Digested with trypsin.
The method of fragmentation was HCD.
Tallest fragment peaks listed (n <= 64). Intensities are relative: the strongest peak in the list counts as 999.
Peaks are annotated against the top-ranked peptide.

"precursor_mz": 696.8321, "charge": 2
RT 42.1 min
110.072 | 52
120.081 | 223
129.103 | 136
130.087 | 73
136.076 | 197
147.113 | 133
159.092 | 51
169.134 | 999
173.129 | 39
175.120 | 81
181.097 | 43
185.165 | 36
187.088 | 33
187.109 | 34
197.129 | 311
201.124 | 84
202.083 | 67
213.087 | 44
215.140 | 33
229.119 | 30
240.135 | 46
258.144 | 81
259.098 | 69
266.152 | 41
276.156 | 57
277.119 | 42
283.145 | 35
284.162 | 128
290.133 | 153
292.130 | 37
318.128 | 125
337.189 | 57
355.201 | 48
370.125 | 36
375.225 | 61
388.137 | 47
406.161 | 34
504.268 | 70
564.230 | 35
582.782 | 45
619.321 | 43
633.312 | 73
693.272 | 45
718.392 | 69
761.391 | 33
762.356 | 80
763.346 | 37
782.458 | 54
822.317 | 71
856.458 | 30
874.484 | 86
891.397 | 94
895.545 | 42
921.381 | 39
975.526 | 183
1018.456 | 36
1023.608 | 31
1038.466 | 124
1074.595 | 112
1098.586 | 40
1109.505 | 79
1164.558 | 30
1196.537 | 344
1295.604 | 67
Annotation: [(147.113, "y1 +K"), (276.156, "y2 +E"), (504.268, "y4 +VE"), (633.312, "y5 +E"), (762.356, "y6 +E"), (891.397, "y7 +E"), (129.103, "y1-H2O"), (130.087, "y1-NH3"), (258.144, "y2-H2O")]
Peptide call: MIEKEEEVEEK
Estimated probability: 0.85
Mods: none
Elemental formula: C58H97N13O24S
Mass error: +0.5 ppm
Intensity explained: 14%
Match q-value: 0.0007
Neutral mass: 1391.650 Da
Order not shown by the fragments: M1-K4, V8-E9